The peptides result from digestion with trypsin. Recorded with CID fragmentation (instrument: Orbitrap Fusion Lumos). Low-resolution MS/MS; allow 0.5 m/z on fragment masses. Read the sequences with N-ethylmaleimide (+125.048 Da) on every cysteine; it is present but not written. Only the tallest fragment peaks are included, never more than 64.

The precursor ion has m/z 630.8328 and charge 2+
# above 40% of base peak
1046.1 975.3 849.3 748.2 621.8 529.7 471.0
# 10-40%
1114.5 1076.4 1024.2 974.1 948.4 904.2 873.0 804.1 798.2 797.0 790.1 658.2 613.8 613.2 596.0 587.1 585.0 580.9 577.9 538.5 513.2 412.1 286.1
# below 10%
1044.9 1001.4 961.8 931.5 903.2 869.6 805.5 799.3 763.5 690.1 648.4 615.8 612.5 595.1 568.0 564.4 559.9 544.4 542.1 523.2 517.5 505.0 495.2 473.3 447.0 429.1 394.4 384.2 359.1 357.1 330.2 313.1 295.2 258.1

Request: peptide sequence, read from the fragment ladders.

The precursor ion (m/z 630.8328, charge 2+) has a neutral mass of 1259.651 Da.

y ions: C-terminus first, starting mass water plus a proton (19.018):
y 471.0: +452.0 = residues not identified by this step
y 585.0: +114.0 = N
y 748.2: +163.2 = Y
y 849.3: +101.1 = T
y 948.4: +99.1 = V
y 1076.4: +128.0 = K/Q
Difference between MH+ and the last y ion: 184.3 = a gap that could be A + L/I, or P + S

b ladder (N-terminus first), start = proton (1.007):
b 313.1: +312.1 = perhaps R + R
b 412.1: +99.0 = V
b 513.2: +101.1 = T
b 790.1: +276.9 = a gap that could be N + Y
b 1001.4: +211.3 = a gap that could be N + P
b 1114.5: +113.1 = L/I
How far from the last b ion to MH+ minus water? 128.1 = K/Q

Result: [gap 184.3](K/Q)VTYN[gap 211.3]L(K/Q), incomplete where a mass is shown. Leu and Ile weigh the same, so both are written L.

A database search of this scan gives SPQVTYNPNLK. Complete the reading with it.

184.3: SP, 184.085 by calculation
211.3: PN, 211.096 by calculation
The peptide's calculated mass is 1259.651 Da.

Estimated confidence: firm
Annotated peaks: y7 (849.3); parent-H2O 2+ (621.8); y6 (748.2); y9-H2O 2+ (529.7); y4 (471.0); b4 (412.1); y5 (585.0); y8 (948.4); y10 2+ (587.1); y9 (1076.4); b5 (513.2); b10 (1114.5); b6-H2O (658.2); b7 (790.1); b9 (1001.4); y8-NH3 (931.5); b5-H2O (495.2); y3-NH3 (357.1); y5-NH3 (568.0); b3 (313.1)